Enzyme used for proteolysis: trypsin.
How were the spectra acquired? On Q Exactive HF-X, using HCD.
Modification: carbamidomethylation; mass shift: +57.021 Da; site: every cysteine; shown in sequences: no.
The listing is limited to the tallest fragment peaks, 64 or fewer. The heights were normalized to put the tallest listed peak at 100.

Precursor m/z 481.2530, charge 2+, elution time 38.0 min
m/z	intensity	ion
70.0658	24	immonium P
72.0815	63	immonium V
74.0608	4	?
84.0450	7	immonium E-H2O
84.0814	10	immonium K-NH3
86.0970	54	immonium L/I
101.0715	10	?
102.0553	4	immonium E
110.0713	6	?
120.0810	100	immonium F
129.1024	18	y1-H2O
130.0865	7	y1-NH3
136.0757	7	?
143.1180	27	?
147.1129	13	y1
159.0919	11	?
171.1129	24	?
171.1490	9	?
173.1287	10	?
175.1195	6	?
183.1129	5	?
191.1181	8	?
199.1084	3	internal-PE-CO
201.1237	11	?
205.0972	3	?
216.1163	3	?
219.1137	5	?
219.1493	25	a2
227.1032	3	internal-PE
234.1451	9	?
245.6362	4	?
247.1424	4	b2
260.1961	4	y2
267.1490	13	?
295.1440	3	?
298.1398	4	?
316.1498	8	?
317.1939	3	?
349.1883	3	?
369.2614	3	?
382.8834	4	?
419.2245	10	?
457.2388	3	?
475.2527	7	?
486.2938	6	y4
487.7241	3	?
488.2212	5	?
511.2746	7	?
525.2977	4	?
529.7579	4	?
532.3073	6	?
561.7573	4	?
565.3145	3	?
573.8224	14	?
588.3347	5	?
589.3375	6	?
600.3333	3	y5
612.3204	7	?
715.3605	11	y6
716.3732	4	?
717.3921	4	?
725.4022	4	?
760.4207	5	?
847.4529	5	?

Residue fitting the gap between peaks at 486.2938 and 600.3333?
gap=114.0395; residue=asparagine (N); residue mass=114.0429

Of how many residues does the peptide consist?
The peptide is 8 residues long.

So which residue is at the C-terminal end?
K (lysine).

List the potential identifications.
FVDNPELK
Est. probability: 99%

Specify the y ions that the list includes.
y1, y2, y4, y5 and y6.

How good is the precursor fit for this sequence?
The theoretical value, m/z 481.2531, yields a relative error of -0.2 ppm.